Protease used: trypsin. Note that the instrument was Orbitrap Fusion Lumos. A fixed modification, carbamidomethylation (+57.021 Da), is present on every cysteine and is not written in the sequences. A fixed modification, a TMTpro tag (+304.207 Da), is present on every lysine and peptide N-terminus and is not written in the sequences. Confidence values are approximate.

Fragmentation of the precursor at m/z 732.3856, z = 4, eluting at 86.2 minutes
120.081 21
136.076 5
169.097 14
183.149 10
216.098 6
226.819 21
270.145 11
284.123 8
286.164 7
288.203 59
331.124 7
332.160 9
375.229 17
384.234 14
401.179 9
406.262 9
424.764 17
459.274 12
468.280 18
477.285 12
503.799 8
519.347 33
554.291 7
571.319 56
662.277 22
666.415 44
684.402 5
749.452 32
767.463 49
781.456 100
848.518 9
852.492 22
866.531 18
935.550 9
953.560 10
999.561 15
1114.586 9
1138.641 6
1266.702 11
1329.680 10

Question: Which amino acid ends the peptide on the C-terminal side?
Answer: R, arginine.

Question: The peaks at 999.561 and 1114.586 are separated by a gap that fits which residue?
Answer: It works out to 115.025, which fits aspartate (D) (residue mass 115.027).

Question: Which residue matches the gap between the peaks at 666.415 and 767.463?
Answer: The gap amounts to 101.048; the matching residue is threonine (T) at residue mass 101.048.

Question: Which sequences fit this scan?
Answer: TLFTVSAGGQPAYSQDFAPLPADIR
Certainty: firm, 99%

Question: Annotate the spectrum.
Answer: imm(F) (120.08), imm(Y) (136.08), internal-PA (169.10), internal-SQ (216.10), internal-PAD (284.12), y5++ (286.16), y2 (288.20), internal-SQD (331.12), internal-PAY (332.16), b1 (406.26), b2 (519.35), y5-NH3 (554.29), y5 (571.32), internal-PAYSQD (662.28), b3 (666.42), y6 (684.40), b4-H2O (749.45), b4 (767.46), y7 (781.46), b5-H2O (848.52), y8 (852.49), b5 (866.53), b6-H2O (935.55), b6 (953.56), y9 (999.56), y10 (1114.59), b9 (1138.64), b10 (1266.70), y12 (1329.68)

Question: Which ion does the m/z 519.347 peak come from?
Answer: At m/z 519.347 the ion is b2, which denotes the first 2 residues (TL), charge 1+.

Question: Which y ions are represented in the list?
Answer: y2, y5, y6, y7, y8, y9, y10 and y12.

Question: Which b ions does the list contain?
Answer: b1, b2, b3, b4, b5, b6, b9 and b10.

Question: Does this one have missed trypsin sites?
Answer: Count: 0.